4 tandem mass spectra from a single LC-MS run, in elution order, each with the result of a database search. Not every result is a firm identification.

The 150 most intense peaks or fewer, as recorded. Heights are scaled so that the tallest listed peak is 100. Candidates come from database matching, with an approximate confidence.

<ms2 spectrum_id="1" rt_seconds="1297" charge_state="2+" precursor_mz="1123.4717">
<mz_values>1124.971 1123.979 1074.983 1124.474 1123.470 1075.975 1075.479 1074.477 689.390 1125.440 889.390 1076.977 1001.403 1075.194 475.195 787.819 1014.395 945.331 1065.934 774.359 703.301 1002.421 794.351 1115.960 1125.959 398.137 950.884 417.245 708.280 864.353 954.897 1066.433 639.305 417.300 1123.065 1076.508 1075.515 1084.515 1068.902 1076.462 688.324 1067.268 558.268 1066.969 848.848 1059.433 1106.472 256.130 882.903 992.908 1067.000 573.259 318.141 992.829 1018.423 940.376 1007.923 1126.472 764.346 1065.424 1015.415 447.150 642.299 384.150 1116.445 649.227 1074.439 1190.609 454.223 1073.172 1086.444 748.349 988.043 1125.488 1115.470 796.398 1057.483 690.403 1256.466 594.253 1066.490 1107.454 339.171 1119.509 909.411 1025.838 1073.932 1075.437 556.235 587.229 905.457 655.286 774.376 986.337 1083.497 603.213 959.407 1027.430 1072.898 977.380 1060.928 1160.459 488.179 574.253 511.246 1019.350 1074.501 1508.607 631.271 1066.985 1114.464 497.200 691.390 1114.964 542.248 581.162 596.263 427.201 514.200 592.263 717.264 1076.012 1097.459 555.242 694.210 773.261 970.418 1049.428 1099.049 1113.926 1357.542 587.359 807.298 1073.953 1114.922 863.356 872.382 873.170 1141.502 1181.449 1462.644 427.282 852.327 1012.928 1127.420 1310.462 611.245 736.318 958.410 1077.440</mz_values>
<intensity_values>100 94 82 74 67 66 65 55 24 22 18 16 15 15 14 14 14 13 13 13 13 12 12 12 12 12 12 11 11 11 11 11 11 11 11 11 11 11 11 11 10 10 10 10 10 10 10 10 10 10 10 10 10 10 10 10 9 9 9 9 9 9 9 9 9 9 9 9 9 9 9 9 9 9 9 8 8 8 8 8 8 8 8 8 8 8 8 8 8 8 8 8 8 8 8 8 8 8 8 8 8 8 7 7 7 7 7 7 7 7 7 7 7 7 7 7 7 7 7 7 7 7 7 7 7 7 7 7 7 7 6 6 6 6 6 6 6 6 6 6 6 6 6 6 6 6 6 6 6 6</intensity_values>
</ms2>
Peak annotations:
y6 689.390
y10 1119.509
y12 +S(+79.97)A 1357.542
y17++ 958.410
y19++ +DS 1059.433
b5 574.253
b7 +LS 774.359
b8 +D 889.390
b10 +S(+79.97)A 1127.420
y17-H3PO4++ 909.411
y18-H2O++ 992.908
b4-H2O 427.201
b5-H2O 556.235
b19-H2O++ 1027.430
parent-H3PO4++ 1074.477
parent-H2O++ 1114.464
parent++ 1123.470
parent-H3PO4++ 13C 1074.983
parent-H3PO4++ 13C2 1075.479
parent-H3PO4++ 13C3 1075.975
parent-H2O++ 13C 1114.964
parent-H2O++ 13C2 1115.470
parent++ 13C 1123.979
parent++ 13C2 1124.474
parent++ 13C3 1124.971
Best match: KDSNELSDS(+79.97)AGEEDSADLKR (prob. 0.85)
Share of listed intensity explained: 41%
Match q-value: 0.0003
Precursor neutral mass: 2244.929 Da
Order taken from the database: D2-S3, N4-E5, L6-S7, S9-A10, G11-D14, S15-R20

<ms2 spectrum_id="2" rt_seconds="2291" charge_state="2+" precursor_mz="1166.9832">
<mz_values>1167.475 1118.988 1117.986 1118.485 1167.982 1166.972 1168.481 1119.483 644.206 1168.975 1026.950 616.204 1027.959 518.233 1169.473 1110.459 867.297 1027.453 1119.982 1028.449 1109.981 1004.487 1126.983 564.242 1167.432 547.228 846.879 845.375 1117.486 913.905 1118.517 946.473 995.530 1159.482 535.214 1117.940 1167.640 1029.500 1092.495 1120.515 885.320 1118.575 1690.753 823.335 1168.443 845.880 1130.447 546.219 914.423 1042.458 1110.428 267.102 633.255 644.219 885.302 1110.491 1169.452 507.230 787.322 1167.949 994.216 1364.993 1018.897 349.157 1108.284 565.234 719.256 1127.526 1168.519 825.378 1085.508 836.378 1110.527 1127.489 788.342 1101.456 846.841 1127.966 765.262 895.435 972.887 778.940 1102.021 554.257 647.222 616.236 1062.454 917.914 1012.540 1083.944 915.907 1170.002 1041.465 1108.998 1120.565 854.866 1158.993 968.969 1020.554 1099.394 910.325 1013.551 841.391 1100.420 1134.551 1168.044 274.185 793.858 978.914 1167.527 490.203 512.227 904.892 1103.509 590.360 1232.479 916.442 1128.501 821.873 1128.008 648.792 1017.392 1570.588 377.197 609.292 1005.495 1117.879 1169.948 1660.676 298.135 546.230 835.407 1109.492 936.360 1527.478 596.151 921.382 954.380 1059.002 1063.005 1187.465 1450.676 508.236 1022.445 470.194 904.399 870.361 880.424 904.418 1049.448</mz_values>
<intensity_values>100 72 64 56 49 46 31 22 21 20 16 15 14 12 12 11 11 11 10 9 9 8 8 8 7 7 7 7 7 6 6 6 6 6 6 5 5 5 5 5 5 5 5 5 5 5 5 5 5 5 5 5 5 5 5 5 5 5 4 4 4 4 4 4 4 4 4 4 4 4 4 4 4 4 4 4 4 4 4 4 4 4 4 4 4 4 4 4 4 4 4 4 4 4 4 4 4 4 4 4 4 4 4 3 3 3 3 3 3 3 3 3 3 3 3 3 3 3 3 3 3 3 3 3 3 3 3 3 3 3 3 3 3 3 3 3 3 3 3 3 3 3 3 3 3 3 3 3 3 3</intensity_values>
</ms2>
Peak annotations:
y4 507.230
y8 946.473
y10 +MG 1134.551
y16++ 845.375
y17++ +H 913.905
y19++ +PE 1026.950
y20++ +S(+79.97) 1110.459
b5 644.206
b8 +PGS 885.320
y4-NH3 490.203
y15-NH3++ 788.342
y16-H2O++ 836.378
b5-H3PO4 546.230
b8-H2O 867.297
b12-H3PO4 1232.479
parent-H3PO4++ 1117.986
parent++ 1166.972
PEHPG internal 518.233
y4 13C 508.236
y16++ 13C 845.880
y19++ 13C 1027.453
y19++ 13C2 1027.959
parent-H3PO4++ 13C 1118.485
parent-H3PO4++ 13C2 1118.988
parent-H3PO4++ 13C3 1119.483
parent++ 13C 1167.475
Best match: (+42.01)-AS(+79.97)PEHPGSPGC(+57.02)MGPITQC(+57.02)TAR (prob. 0.85)
Share of listed intensity explained: 45%
Precursor neutral mass: 2331.952 Da
Order taken from the database: P3-E4, P6-S8, P9-C11, M12-G13, P14-Q17, C18-R21

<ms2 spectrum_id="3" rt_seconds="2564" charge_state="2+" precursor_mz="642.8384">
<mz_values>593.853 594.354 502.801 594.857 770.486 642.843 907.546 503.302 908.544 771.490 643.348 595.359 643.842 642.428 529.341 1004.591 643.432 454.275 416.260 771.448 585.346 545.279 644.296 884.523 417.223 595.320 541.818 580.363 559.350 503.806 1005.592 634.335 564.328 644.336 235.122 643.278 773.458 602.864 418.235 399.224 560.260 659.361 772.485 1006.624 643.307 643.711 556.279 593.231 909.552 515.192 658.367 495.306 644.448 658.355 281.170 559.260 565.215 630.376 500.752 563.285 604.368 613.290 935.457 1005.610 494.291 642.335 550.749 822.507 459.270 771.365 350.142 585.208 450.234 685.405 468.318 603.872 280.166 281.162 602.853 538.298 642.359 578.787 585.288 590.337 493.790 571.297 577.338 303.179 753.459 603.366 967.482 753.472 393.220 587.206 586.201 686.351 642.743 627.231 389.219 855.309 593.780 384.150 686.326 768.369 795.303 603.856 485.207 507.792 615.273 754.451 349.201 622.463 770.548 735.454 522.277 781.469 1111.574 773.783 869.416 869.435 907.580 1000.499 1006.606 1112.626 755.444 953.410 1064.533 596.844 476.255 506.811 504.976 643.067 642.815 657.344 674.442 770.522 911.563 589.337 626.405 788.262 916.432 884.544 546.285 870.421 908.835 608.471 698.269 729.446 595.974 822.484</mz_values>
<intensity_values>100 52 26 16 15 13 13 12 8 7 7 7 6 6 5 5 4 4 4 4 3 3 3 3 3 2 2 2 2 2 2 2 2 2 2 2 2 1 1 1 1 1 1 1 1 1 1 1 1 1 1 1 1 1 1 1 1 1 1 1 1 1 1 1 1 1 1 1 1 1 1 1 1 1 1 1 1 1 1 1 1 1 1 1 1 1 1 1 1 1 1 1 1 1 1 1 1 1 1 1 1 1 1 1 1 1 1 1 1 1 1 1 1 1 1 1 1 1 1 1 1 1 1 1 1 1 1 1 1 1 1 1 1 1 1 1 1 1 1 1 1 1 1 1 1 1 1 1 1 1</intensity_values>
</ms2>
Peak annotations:
y2 +QR 303.179
y3 +L 416.260
y4 +L 529.341
y6 +QL 770.486
y7 +H 907.546
y7++ 454.275
y8 +P 1004.591
y8++ 502.801
y9++ +L 559.350
b4 515.192
b7 +QLL 869.416
y6-NH3 753.459
y8-NH3++ 494.291
b3-H3PO4 280.166
b4-H3PO4 417.223
b5-H3PO4 545.279
b6-H3PO4 658.367
b7-H3PO4 771.448
b8-H3PO4 884.523
a3 350.142
parent-H3PO4++ 593.853
parent-NH3++ 634.335
parent++ 642.843
QLLL internal 468.318
LPHQ internal 476.255
y8++ 13C 503.302
y8++ 13C2 503.806
b5-H3PO4 13C 546.285
parent-H3PO4++ 13C 594.354
parent-H3PO4++ 13C2 594.857
parent-H3PO4++ 13C3 595.359
b7 13C 870.421
y7 13C 908.544
y7 13C2 909.552
y8 13C 1005.592
Best match: S(+79.97)LPHQLLLQR (prob. 0.99)
Share of listed intensity explained: 71%
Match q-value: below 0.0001
Precursor neutral mass: 1283.662 Da
Order taken from the database: Q5-L6, Q9-R10

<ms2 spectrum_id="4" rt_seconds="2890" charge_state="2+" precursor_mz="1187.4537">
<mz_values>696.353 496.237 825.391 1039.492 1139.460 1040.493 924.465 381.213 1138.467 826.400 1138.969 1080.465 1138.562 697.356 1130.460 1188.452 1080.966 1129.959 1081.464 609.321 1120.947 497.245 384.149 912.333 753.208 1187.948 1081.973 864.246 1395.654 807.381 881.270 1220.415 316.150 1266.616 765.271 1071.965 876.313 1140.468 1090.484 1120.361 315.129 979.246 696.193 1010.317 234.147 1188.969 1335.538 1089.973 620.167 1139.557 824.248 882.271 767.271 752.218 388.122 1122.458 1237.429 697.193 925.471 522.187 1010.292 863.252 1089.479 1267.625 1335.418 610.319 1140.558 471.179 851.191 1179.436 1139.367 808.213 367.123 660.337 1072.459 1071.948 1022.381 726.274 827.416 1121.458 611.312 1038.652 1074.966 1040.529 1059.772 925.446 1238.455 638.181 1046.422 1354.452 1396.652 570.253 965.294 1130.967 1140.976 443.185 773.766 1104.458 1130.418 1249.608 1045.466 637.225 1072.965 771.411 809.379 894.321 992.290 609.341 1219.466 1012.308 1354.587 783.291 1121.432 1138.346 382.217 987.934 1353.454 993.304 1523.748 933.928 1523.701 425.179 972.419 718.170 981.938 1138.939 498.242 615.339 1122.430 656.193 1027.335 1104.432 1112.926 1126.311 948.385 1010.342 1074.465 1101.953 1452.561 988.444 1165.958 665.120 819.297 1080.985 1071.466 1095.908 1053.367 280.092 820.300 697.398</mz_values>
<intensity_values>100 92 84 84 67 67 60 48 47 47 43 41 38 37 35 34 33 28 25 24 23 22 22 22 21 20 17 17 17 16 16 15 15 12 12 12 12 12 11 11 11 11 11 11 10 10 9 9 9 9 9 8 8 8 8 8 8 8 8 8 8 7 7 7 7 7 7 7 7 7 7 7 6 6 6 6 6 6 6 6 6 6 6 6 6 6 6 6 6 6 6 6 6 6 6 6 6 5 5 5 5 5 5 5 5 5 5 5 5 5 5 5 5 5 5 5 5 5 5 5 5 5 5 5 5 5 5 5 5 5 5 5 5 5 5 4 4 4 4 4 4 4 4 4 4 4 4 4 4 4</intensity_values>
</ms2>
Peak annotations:
y2 +SK 234.147
y3 +F 381.213
y4 +D 496.237
y5 +I 609.321
y6 +S 696.353
y7 +E 825.391
y8 +V 924.465
y9 +D 1039.492
y10 +V 1138.562
y11 +Q 1266.616
y12 +E 1395.654
y13 +Q 1523.701
b3 +GQE 315.129
b7 851.191
b8 +Q 979.246
b11 +EQV 1335.418
y7-H2O 807.381
y11-NH3 1249.608
b4-H3PO4 384.149
b5-H3PO4 471.179
b6-H3PO4 638.181
b7-H3PO4 753.208
b8-H3PO4 881.270
b9-H3PO4 1010.317
b10-H3PO4 1138.346
b11-H3PO4 1237.429
parent-H3PO4++ 1138.467
VES internal 316.150
y3 13C 382.217
y4 13C 497.245
y6 13C 697.356
y7 13C 826.400
b8-H3PO4 13C 882.271
y8 13C 925.471
y9 13C 1040.493
parent-H3PO4++ 13C 1138.969
y11 13C 1267.625
y12 13C 1396.652
Best match: GQES(+79.97)SS(+79.97)DQEQVDVESIDFSK (prob. 0.65) or GQESS(+79.97)S(+79.97)DQEQVDVESIDFSK (prob. 0.20) or GQES(+79.97)S(+79.97)SDQEQVDVESIDFSK (prob. 0.10)
Positional isomers that this scan does not fully resolve.
Precursor neutral mass: 2372.893 Da

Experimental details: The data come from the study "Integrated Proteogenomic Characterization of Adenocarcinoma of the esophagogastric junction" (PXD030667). Origin (species): Homo sapiens. Digestion: trypsin. Spectra were acquired on autoflex.